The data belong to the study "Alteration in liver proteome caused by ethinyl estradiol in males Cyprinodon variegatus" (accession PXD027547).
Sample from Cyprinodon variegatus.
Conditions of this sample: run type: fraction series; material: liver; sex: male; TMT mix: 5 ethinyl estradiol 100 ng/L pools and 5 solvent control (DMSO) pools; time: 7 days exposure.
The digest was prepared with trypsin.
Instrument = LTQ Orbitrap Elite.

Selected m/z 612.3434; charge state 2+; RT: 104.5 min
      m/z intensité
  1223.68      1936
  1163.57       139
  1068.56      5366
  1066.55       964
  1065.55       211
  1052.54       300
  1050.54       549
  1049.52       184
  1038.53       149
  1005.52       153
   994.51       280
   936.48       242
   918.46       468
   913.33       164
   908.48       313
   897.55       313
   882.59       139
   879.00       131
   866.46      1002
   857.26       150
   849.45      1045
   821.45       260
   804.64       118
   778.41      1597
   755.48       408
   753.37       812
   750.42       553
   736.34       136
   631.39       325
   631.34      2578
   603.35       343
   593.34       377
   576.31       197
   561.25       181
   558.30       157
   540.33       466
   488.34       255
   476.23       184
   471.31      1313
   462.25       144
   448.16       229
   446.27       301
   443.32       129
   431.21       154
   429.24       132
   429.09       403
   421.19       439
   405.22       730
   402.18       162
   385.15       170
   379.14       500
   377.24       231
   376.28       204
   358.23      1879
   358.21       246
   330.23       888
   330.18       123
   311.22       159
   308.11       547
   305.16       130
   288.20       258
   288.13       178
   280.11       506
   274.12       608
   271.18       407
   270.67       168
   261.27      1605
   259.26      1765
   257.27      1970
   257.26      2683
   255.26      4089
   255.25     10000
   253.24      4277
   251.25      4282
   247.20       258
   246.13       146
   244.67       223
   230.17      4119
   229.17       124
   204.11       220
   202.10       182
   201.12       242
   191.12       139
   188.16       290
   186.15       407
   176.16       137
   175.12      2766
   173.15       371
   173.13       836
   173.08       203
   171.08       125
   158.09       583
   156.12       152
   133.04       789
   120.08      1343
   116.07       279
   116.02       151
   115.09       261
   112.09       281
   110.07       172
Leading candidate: (tmt)-QLC(cam)FASIR
Conf.: high
Modifications: a TMT 6/10/11-plex tag on the N-terminus and carbamidomethylation on C3
Calculated mass: 1222.6695 Da
Precursor mass error: +2.2 ppm
Share of listed intensity explained: 35%
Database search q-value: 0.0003
Protein's organism: Cyprinodon variegatus
Order not fixed by the main ion series: none
Labelled peaks: 112.09 = immonium R-17; 120.08 = immonium F; 133.04 = immonium C(cam); 158.09 = y1-17; 175.12 = y1; 230.17 = whole tag; 271.18 = y2-17; 288.20 = y2; 330.23 = a1; 358.21 = y3-17; 358.23 = b1; 379.14 = internal-C(cam)FA; 421.19 = internal-LC(cam)F; 429.24 = y4-17; 443.32 = a2; 446.27 = y4; 471.31 = b2; 576.31 = y5-17; 593.34 = y5; 631.34 = b3; 736.34 = y6-17; 750.42 = a4; 753.37 = y6; 778.41 = b4; 821.45 = a5; 849.45 = b5; 866.46 = y7; 908.48 = a6; 918.46 = b6-18; 936.48 = b6; 1223.68 = precursor